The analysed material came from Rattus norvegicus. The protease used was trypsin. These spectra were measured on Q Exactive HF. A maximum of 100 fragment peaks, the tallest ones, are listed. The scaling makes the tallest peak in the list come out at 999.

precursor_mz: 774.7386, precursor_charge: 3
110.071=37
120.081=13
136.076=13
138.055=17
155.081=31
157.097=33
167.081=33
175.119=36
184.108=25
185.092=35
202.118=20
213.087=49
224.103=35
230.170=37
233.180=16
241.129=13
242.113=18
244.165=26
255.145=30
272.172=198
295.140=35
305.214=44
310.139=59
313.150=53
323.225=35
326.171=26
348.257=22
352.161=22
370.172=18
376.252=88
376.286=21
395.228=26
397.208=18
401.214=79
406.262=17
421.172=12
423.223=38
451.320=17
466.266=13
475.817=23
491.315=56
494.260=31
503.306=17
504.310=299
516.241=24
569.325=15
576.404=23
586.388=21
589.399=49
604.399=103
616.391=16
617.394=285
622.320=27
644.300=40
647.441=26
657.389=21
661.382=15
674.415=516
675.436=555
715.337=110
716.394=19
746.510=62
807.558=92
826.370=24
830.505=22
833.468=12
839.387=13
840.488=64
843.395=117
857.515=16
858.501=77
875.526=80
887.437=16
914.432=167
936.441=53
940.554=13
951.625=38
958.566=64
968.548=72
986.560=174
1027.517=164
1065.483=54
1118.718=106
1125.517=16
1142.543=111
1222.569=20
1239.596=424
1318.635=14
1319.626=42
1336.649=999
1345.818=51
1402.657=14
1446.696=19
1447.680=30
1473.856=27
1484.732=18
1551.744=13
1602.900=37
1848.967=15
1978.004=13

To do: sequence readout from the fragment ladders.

Given a precursor m/z of 774.7386 and a charge of 3+, the neutral mass equals 2321.194 Da.

Reading the y ions from the C-terminus, with water plus a proton (19.018) as the start:
y1 175.119: +156.101 = R
y2 272.172: +97.053 = P
y3 401.214: +129.042 = E
y4 516.241: +115.027 = D
y5 644.300: +128.059 = Q
y6 715.337: +71.037 = A
y7 843.395: +128.058 = Q
y8 914.432: +71.037 = A
y9 1027.517: +113.085 = L/I
y10 1142.543: +115.026 = D
y11 1239.596: +97.053 = P
y12 1336.649: +97.053 = P
y14 1551.744: +215.095 = maybe N + T, or Q + S; order not shown
What is left from the last y ion to MH+: 770.46 = a gap (residues unknown)

b series, read from the N-terminus, starting from a proton (1.007):
b1 376.252: +375.245 = A with the terminal +304.21
b2 504.310: +128.058 = Q
b3 617.394: +113.084 = L/I
b4 674.415: +57.021 = G
b6 858.501: +184.086 = maybe P + S; order not shown
b7 986.560: +128.059 = Q

Given the precursor mass, the b ion at 674.415 and the y ion at 1551.744 break bonds that are 97.05 apart: P
Given the precursor mass, the b ion at 858.501 and the y ion at 1551.744 break bonds that are 87.04 apart: S

Result: (tmtpro)-AQLGPSQPPDLAQAQDEPR, 2321.194 Da (calculated). The ladders do not distinguish L from I.

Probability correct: 0.99
Assigned peaks:
int. GP 155.081
int. PS-CO 157.097
int. PS-H2O 167.081
y1 175.119
int. PS 185.092
int. PD 213.087
int. GPS-H2O 224.103
int. GPS 242.113
y2-NH3 255.145
y2 272.172
int. PSQ-H2O 295.140
whole tag 305.214
int. PPD 310.139
int. PSQ 313.150
int. PDL 326.171
a1 348.257
int. GPSQ 370.172
b1 376.252
int. PDLA 397.208
y3 401.214
int. PPDL 423.223
int. PPDLA 494.260
b2 504.310
y4 516.241
a3 589.399
b3 617.394
int. PPDLAQ 622.320
y5 644.300
b4-NH3 657.389
b4 674.415
y6 715.337
y7-NH3 826.370
a6 830.505
b6-H2O 840.488
y7 843.395
b6 858.501
y8 914.432
a7 958.566
b7-H2O 968.548
b7 986.560
y9 1027.517
y10-NH3 1125.517
y10 1142.543
y11-NH3 1222.569
y11 1239.596
y12-H2O 1318.635
y12-NH3 1319.626
y12 1336.649
y13-H2O 1446.696
y13-NH3 1447.680
y14 1551.744